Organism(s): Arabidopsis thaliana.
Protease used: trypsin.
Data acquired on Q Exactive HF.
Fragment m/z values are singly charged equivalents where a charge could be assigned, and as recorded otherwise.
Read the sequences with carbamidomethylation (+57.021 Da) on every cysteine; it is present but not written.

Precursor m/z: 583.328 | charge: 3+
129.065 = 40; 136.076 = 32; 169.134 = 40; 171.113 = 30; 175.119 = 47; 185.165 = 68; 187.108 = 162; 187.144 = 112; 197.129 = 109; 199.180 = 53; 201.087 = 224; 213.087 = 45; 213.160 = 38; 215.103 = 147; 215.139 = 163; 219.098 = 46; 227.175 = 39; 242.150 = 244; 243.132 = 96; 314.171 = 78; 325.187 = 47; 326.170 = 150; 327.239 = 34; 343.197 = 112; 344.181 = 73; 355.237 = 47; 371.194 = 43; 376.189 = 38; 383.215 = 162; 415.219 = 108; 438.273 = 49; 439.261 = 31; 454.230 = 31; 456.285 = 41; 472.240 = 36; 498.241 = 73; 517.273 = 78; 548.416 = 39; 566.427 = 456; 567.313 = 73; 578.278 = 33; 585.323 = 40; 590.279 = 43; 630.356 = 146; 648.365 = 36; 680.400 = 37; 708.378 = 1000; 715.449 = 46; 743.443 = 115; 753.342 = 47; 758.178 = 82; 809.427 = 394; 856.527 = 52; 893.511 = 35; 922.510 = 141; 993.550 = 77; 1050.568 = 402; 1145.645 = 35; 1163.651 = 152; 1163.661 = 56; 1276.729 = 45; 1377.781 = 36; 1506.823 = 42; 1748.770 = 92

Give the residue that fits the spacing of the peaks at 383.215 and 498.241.
A difference of 115.026 is observed; it matches aspartate (D), residue mass 115.027.

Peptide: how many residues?
A total of 17 residues.

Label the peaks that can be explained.
* 175.119 = y1
* 383.215 = y3
* 498.241 = y4
* 708.378 = y6
* 809.427 = y7
* 922.510 = y8
* 993.550 = y9
* 1050.568 = y10
* 1163.651 = y11
* 1276.729 = y12
* 1377.781 = y13
* 1506.823 = y14
* 129.065 = b2
* 242.150 = b3
* 371.194 = b4
* 472.240 = b5
* 585.323 = b6
* 517.273 = y10-NH3^2+
* 1145.645 = y11-H2O
* 630.356 = y12-NH3^2+
* 454.230 = b5-H2O
* 567.313 = b6-H2O
* 680.400 = b7-H2O
* 343.197 = a4
* 171.113 = int. LG
* 187.144 = int. TL-CO
* 197.129 = int. TL-H2O
* 199.180 = int. LL-CO
* 215.139 = int. TL
* 227.175 = int. LL
* 243.132 = int. LE
* 314.171 = int. ALE
* 326.170 = int. PID
* 344.181 = int. LET
* 415.219 = int. ALET

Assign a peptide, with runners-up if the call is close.
GALETLLGALTPIDHAR
Confidence in the match: high, 99%
Other possibilities: none found

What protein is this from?
Golgin candidate 6 (GC6, B0F9L4), residues 88 to 104; the same sequence is also encoded elsewhere (other genes: 1).

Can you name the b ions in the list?
b2, b3, b4, b5 and b6.

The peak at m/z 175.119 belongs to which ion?
Assignment for m/z 175.119: y1, i.e. the last residue (R), charge 1+.